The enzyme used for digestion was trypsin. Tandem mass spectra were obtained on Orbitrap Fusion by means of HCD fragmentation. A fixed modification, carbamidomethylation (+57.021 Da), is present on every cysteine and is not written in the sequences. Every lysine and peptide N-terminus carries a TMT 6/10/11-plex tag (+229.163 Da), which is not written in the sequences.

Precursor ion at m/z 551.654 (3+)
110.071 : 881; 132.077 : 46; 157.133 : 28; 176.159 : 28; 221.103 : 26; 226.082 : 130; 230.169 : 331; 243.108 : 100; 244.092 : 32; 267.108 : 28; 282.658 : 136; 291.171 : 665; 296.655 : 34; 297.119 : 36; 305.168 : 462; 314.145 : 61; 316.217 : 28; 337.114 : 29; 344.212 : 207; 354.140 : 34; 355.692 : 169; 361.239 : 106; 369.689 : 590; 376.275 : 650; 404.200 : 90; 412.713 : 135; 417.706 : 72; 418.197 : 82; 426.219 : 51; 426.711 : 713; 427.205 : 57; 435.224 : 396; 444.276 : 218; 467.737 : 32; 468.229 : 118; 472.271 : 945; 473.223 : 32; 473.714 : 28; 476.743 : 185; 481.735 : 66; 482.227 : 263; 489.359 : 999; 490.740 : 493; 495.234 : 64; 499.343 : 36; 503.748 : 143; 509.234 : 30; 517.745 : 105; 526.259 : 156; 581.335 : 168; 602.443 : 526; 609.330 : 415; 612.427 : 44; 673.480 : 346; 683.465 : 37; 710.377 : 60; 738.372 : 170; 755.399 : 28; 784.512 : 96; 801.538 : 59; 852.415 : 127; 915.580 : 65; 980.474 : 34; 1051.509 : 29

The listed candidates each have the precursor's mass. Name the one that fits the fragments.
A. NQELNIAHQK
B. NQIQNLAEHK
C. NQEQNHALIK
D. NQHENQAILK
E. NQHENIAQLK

Option D. Matched b and y ions by option: 3 for A, 3 for B, 10 for C, 18 for D and 12 for E.

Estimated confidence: secure
Peak annotations: y1 = 376.275 | y2 = 489.359 | y3 = 602.443 | y4 = 673.480 | y5 = 801.538 | y6 = 915.580 | b1 = 344.212 | b2 = 472.271 | b3 = 609.330 | b3^2 = 305.168 | b4 = 738.372 | b4^2 = 369.689 | b5 = 852.415 | b5^2 = 426.711 | b6 = 980.474 | b6^2 = 490.740 | b7 = 1051.509 | b7^2 = 526.259 | y5-17 = 784.512 | b3-17^2 = 296.655 | b5-18^2 = 417.706 | b5-17^2 = 418.197 | b6-18^2 = 481.735 | b6-17^2 = 482.227 | b7-17^2 = 517.745 | a1 = 316.217 | a2 = 444.276 | a3 = 581.335 | a4 = 710.377 | int(EN-18) = 226.082 | int(NQ) = 243.108 | int(EN) = 244.092 | int(HE) = 267.108 | int(NQA) = 314.145 | imm. H = 110.071 | tag ion = 230.169